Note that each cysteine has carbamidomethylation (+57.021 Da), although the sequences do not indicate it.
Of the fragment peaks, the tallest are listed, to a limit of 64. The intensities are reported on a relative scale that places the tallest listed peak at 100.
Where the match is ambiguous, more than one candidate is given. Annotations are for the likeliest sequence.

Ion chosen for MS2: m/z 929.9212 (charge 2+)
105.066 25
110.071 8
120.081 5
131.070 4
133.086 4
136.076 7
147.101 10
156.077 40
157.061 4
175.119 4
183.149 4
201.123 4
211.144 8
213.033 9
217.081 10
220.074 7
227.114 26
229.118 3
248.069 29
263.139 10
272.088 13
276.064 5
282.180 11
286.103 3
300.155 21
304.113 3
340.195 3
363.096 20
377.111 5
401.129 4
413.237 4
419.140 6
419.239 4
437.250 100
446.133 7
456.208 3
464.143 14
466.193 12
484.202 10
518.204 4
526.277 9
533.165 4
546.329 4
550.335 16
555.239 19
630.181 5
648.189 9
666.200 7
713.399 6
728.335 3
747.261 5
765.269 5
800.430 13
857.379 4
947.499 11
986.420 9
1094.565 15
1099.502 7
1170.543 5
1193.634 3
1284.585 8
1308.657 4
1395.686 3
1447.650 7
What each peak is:
- immonium H, 110.071
- immonium F, 120.081
- immonium Y, 136.076
- y1, 156.077
- LP-CO internal, 183.149
- LP internal, 211.144
- DT internal, 217.081
- a2, 220.074
- y2, 227.114
- b2, 248.069
- CD internal, 276.064
- PLA internal, 282.180
- DTS-H2O internal, 286.103
- DTS internal, 304.113
- y3, 340.195
- b3, 363.096
- CDT internal, 377.111
- DTSD internal, 419.140
- y4-H2O, 419.239
- y4, 437.250
- b4-H2O, 446.133
- b4, 464.143
- b5-H2O, 533.165
- y5, 550.335
- b6-H2O, 648.189
- b6, 666.200
- y6, 713.399
- b7-H2O, 747.261
- b7, 765.269
- y7, 800.430
- y8, 947.499
- y9, 1094.565
- y10, 1193.634
- y11, 1308.657
- y12, 1395.686
What it could be:
#1 SCDTSDVFFSYLPLAH [99%]
Chemical formula: C84H119N19O27S | Calculated mass: 1857.8244 Da | Precursor error: +1.9 ppm | Matched intensity: 65% | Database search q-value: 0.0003 | Neutral mass: 1857.828 Da

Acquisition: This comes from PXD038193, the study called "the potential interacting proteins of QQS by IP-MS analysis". The sample comes from Arabidopsis thaliana. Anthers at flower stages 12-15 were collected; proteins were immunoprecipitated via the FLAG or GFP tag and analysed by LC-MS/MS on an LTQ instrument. Sample conditions: material: anthers; time: flower stage 12-15; genotype: wild type; extract: anti-FLAG immunoprecipitation. The protein sample was treated with trypsin for digestion. Setup: LTQ, HCD.